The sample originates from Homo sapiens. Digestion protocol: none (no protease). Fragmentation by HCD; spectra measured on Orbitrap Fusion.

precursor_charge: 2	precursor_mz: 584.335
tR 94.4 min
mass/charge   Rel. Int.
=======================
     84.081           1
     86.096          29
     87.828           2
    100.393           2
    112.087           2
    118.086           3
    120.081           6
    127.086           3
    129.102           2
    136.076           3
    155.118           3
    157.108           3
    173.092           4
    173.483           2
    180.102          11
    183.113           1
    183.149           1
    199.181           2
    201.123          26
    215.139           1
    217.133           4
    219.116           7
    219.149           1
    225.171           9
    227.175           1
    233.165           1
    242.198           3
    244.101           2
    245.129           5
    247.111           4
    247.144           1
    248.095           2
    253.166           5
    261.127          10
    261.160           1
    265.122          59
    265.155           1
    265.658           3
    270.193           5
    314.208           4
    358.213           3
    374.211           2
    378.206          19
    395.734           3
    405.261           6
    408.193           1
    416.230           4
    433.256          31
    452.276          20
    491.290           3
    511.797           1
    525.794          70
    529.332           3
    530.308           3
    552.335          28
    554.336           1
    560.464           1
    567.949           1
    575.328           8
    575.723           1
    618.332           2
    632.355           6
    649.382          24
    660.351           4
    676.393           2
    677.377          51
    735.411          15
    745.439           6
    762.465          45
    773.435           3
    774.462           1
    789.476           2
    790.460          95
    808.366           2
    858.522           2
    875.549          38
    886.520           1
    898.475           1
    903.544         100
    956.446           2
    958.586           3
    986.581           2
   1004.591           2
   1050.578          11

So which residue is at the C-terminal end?
Valine [V].

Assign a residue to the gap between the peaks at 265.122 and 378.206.
The gap equals 113.084 and corresponds to leucine or isoleucine (L/I), which has a residue mass of 113.084.

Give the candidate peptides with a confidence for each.
RIYPFLLM[+15.9949]V [99%]

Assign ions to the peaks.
{"b7+": 903.544, "b6+": 790.460, "b8++": 525.794, "y2+": 265.122, "b5+": 677.377, "a6+": 762.465, "a7+": 875.549, "b3+": 433.256, "imm L/I": 86.096, "prec-CH4SO++": 552.335, "y2-CH4SO+": 201.123, "a5+": 649.382, "b7++": 452.276, "y3+": 378.206, "y6+": 735.411, "b8+": 1050.578, "LM[+15.9949] internal": 261.127, "prec-H2O++": 575.328, "a3+": 405.261, "imm F": 120.081, "PF internal": 245.129, "b2-NH3+": 253.166, "b2+": 270.193, "b3-NH3+": 416.230, "PF-CO internal": 217.133, "y3-CH4SO+": 314.208, "b5-NH3+": 660.351, "y2-H2O+": 247.111, "b6-NH3+": 773.435, "y1+": 118.086, "PFL internal": 358.213, "b6++": 395.734, "y4+": 491.290, "b4+": 530.308, "a2+": 242.198, "b4++": 265.658, "imm Y": 136.076, "PFLLM[+15.9949] internal": 618.332, "IYP internal": 374.211, "b8-CH4SO+": 986.581, "imm R-NH3": 112.087, "LL-CO internal": 199.181, "FL-CO internal": 233.165, "LL internal": 227.175, "y7+": 898.475, "FL internal": 261.160, "YPF internal": 408.193, "b7-NH3+": 886.520}